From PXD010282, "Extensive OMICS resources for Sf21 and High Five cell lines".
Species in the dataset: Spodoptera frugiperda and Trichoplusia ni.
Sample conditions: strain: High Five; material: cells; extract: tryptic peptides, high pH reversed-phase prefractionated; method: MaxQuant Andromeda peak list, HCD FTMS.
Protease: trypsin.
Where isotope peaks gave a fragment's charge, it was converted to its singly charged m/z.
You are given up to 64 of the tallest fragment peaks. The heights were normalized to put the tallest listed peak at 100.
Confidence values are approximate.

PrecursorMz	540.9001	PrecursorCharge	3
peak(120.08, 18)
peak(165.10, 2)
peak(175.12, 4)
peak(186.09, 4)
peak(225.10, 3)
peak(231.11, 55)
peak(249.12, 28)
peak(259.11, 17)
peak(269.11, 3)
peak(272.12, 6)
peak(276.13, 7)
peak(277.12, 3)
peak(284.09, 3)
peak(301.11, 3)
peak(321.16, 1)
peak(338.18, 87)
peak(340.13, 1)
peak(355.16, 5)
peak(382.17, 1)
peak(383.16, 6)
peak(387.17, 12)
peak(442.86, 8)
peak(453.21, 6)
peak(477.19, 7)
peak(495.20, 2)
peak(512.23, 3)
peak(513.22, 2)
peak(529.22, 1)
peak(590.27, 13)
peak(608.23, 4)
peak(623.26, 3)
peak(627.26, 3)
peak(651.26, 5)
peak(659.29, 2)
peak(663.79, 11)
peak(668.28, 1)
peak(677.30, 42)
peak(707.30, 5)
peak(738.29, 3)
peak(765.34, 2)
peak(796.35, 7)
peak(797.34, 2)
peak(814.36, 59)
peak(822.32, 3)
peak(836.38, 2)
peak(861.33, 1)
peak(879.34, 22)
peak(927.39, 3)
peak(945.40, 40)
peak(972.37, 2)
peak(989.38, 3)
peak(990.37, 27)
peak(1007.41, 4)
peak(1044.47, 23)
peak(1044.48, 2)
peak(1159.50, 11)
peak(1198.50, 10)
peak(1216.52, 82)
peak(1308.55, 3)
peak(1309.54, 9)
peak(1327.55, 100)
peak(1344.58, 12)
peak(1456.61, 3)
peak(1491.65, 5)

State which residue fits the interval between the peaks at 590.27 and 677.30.
The difference is 87.03, which corresponds to serine (S), residue mass 87.03.

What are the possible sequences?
{"EFQGDVMHSHDYR": 0.99}

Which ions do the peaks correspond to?
120.08 (imm F), 175.12 (y1), 225.10 (HS internal), 249.12 (a2), 259.11 (b2-H2O), 269.11 (MH internal), 272.12 (GDV internal), 276.13 (FQ internal), 277.12 (b2), 301.11 (QGD internal), 321.16 (y2-NH3), 338.18 (y2), 340.13 (SHD internal), 387.17 (b3-H2O), 453.21 (y3), 477.19 (HSHD internal), 590.27 (y4), 659.29 (y5-H2O), 663.79 (y11-H2O++), 677.30 (y5), 796.35 (y6-H2O), 797.34 (y6-NH3), 814.36 (y6), 927.39 (y7-H2O), 945.40 (y7), 1044.47 (y8), 1159.50 (y9), 1198.50 (y10-H2O), 1216.52 (y10), 1327.55 (y11-NH3), 1344.58 (y11), 1491.65 (y12)

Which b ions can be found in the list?
b2.